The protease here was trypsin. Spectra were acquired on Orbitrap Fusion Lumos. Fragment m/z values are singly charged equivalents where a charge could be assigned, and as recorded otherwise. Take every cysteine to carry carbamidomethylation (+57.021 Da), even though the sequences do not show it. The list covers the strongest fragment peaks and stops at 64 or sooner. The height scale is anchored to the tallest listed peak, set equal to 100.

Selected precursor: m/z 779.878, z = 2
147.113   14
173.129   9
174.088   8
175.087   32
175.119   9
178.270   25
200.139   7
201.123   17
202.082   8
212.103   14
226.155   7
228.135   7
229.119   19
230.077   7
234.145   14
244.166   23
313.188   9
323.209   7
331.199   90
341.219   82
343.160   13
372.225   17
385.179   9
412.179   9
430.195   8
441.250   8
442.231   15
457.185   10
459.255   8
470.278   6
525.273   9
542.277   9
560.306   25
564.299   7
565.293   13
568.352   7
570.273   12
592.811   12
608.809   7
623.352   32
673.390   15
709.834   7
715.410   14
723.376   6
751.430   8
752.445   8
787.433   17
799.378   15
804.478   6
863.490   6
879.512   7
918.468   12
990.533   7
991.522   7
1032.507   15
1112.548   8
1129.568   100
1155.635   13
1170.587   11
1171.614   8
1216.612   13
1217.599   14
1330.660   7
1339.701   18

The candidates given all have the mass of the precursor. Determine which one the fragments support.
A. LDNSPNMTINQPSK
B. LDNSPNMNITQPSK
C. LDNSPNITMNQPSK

Choice B (LDNSPNMNITQPSK). Tally of matched b and y ions: 15 for A, 17 for B and 14 for C.

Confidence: 99%
Annotated peaks: y10 (1129.57), y3 (331.20), y5 (560.31), b2 (229.12), y7 (787.43), a2 (201.12), y6 (673.39), y9 (1032.51), y4-NH3 (442.23), internal PN (212.10), y2 (234.15), y1 (147.11), y10 2+ (565.29), b3 (343.16), y11 (1216.61), internal PNMNI (570.27), y8 (918.47), internal PNMN (457.19), b4-H2O (412.18), y3-H2O (313.19), y4-H2O (441.25), b4 (430.20), y10-NH3 (1112.55), y4 (459.26), internal NS (202.08), internal NS-CO (174.09), internal DN (230.08), y12 (1330.66), internal NI-CO (200.14), y11 2+ (608.81), internal NI (228.14)